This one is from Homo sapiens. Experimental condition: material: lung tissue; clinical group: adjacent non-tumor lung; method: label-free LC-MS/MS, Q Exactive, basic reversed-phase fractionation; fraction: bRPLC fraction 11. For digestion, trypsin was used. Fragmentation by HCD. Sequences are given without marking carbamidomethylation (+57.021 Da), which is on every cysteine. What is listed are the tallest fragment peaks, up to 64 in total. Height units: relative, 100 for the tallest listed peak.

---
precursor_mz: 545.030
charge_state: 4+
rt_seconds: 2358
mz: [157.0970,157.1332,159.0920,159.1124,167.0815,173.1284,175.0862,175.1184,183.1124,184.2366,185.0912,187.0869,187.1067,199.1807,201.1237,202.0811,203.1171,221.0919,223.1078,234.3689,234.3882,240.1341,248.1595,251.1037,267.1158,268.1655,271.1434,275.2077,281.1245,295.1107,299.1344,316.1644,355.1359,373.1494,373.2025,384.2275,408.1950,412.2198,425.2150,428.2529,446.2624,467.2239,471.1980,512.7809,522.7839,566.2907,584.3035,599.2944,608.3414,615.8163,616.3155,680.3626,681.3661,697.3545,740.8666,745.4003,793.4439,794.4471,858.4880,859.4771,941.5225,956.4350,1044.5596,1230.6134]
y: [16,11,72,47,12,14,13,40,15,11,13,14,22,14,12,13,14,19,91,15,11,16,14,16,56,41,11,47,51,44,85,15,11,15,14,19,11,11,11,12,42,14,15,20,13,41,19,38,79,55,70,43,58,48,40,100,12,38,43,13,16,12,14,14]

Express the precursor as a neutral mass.
The m/z less the proton mass (1.00728), all multiplied by 4, is 2176.091 Da.

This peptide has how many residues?
It contains 19 residues.

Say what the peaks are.
y2 (275.2077) | y5 (608.3414) | y6 (745.4003) | y6++ (373.2025) | y7 (858.4880) | y8 (1044.5596) | y8++ (522.7839) | y10 (1230.6134) | y10++ (615.8163) | y11++ (697.3545) | y12++ (740.8666) | b2 (187.1067) | b6 (584.3035) | b3-H2O (268.1655) | b6-H2O (566.2907) | b7-NH3 (680.3626) | a2 (159.1124) | internal PS-CO (157.0970) | internal PS-H2O (167.0815) | internal LS-CO (173.1284) | internal LS-H2O (183.1124) | internal PS (185.0912) | internal LS (201.1237) | internal SN (202.0811) | internal YG (221.0919) | internal SY-CO (223.1078) | internal SY (251.1037) | internal PSN-H2O (281.1245) | internal PSN (299.1344) | internal GEW (373.1494) | internal PSNL (412.2198) | internal HGFE (471.1980) | imm W (159.0920) | y10++ M+1 (616.3155)

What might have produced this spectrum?
VSVPSNLSYGEWLHGFEKK
Conf.: very strong

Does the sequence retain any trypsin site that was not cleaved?
The missed-cleavage count is 1, with no cut after K18.

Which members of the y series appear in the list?
y2, y5, y6, y7, y8, y10, y11 and y12.

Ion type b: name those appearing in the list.
b2 and b6.

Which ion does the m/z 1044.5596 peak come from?
m/z 1044.5596 is y8: the last 8 residues (WLHGFEKK), charge 1+.